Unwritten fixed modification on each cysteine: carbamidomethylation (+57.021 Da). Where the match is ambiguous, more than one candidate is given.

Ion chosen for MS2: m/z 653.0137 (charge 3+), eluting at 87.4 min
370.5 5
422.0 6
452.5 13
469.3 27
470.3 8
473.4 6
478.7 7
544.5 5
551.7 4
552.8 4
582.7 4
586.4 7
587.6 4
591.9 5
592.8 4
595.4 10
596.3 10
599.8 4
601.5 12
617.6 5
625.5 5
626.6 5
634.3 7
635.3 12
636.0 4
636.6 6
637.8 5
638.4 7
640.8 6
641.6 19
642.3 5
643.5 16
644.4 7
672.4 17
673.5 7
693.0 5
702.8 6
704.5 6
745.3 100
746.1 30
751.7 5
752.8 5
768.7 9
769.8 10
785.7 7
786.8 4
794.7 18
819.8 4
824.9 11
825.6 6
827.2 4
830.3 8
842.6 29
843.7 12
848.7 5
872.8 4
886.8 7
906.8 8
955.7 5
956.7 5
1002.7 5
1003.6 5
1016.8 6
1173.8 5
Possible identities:
  ANLAVWLSM[+15.9949]IGLAQYYK: 0.99
Molecular formula: C92H141N21O24S | Precursor error: +0.7 ppm | Matched intensity: 52% | Cleavages seen: 11 of 16 | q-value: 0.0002 | Source protein: Caskin-1 (Caskin1, Q6P9K8) | Measured neutral mass: 1956.019 Da | Stretches of unproven order: A1-N2, W6-L7, S8-M9, G11-L12, Y16-K17
Matched peaks:
473.4,y3
601.5,y4
672.4,y5
842.6,y7
955.7,y8
595.4,y10²⁺
745.3,y12²⁺
794.7,y13²⁺
830.3,y14²⁺
886.8,y15²⁺
370.5,b4
469.3,b5
768.7,b7
1002.7,b9
824.9,b15²⁺
452.5,b5-NH3
638.4,b6-NH3
470.3,b5 isotope
673.5,y5 isotope
843.7,y7 isotope

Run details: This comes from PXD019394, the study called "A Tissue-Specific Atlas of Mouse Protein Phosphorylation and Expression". Sampled organism(s): Mus musculus. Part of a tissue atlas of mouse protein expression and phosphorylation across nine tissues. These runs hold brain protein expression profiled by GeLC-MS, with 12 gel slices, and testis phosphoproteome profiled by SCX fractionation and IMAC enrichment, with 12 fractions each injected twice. Sample details: run type: fraction series; material: brain; extract: whole proteome, in-gel tryptic digest; fraction: 3. Enzyme used for proteolysis: trypsin. Acquisition: CID on LTQ Orbitrap. Low-resolution MS/MS; allow 0.5 m/z on fragment masses.